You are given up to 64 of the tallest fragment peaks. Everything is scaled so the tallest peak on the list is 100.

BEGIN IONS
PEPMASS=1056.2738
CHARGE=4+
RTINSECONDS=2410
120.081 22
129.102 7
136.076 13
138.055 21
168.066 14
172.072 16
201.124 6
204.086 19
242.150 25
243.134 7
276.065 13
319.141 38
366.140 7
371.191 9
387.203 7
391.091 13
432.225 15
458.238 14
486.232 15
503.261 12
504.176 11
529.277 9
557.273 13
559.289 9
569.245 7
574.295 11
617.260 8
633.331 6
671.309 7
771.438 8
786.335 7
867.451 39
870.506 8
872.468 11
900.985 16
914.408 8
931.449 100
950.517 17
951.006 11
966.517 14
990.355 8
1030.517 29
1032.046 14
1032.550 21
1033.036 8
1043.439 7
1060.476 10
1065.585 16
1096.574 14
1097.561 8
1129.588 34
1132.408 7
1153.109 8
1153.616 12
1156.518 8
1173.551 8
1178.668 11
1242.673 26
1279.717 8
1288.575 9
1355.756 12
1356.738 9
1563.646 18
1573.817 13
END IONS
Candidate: GNFLAANDQELDC(cam)DILQLEYVGGISMLIVVPHKM(ox)SGMK - 50%; or GNFLAANDQELDC(cam)DILQLEYVGGISMLIVVPHKMSGM(ox)K - 50%
The site of the modification is ambiguous.
Observed mass: 4221.066 Da
Fragment assignments under the best match: 569.245 -> y(5) | 931.449 -> y(8) +PHK | 1030.517 -> y(9) +V | 1129.588 -> y(10) +V | 1242.673 -> y(11) +I | 1355.756 -> y(12) +L | 1573.817 -> y(14) +SM | 872.468 -> y(16)^2+ +GI | 900.985 -> y(17)^2+ +G | 950.517 -> y(18)^2+ +V | 1032.046 -> y(19)^2+ +Y | 1096.574 -> y(20)^2+ +E | 1153.109 -> y(21)^2+ +L | 172.072 -> b(2) +GN | 319.141 -> b(3) +F | 432.225 -> b(4) +L | 503.261 -> b(5) +A | 574.295 -> b(6) +A | 1060.476 -> b(10) | 1173.551 -> b(11) +L | 1288.575 -> b(12) +D | 1563.646 -> b(14) +C(cam)D | 129.102 -> y(1)-H2O | 867.451 -> y(8)-CH4SO | 966.517 -> y(9)-CH4SO | 1065.585 -> y(10)-CH4SO | 1178.668 -> y(11)-CH4SO | 486.232 -> b(5)-NH3 | 557.273 -> b(6)-NH3 | 671.309 -> b(7)-NH3 | 786.335 -> b(8)-NH3 | 914.408 -> b(9)-NH3 | 1043.439 -> b(10)-NH3 | 1156.518 -> b(11)-NH3 | 201.124 -> internal IS | 242.150 -> internal LQ | 243.134 -> internal EL | 276.065 -> internal DC(cam) | 371.191 -> internal QEL | 391.091 -> internal DC(cam)D | 504.176 -> internal LDC(cam)D | 120.081 -> F immonium | 136.076 -> Y immonium | 1032.550 -> y(19)^2+ isotope | 1153.616 -> y(21)^2+ isotope

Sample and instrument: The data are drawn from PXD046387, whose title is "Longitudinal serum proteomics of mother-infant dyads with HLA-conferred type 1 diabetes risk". Species of origin: Homo sapiens. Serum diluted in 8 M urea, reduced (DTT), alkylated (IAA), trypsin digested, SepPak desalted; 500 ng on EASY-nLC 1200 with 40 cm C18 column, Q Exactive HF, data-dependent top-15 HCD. Digestion of the proteins employed trypsin. Which instrument and fragmentation? Q Exactive HF and HCD.